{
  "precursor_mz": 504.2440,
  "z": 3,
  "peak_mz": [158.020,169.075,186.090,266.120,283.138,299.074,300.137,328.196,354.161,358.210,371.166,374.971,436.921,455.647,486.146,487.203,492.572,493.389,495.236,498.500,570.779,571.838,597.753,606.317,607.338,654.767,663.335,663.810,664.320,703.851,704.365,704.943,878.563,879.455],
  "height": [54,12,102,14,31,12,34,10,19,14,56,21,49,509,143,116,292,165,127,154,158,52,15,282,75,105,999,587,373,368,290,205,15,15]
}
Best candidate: NANATVTVCHSHTR
Match confidence: 0.60
Lower-ranked matches: another sequence or form, 0.40
Measured neutral mass: 1509.710 Da
Annotated peaks: b2 (186.090), b3 (300.137), b4 (371.166), y10^2+ (570.779), y11^2+ (606.317), y12^2+ (663.335)

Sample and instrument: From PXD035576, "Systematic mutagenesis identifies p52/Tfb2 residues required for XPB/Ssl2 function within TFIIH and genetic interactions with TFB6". Organism of origin: Saccharomyces cerevisiae. Sample conditions: material: Rad3-protein A immunoprecipitate (TFIIH) from whole-cell extract; medium: CSM minus leucine; extract: IgG pull-down, TEV elution, trypsin digest. Proteolysis: trypsin. What were the spectra measured on? Orbitrap Eclipse. The peak lists were processed by MaxQuant, which moves fragments of known charge to their 1+ m/z.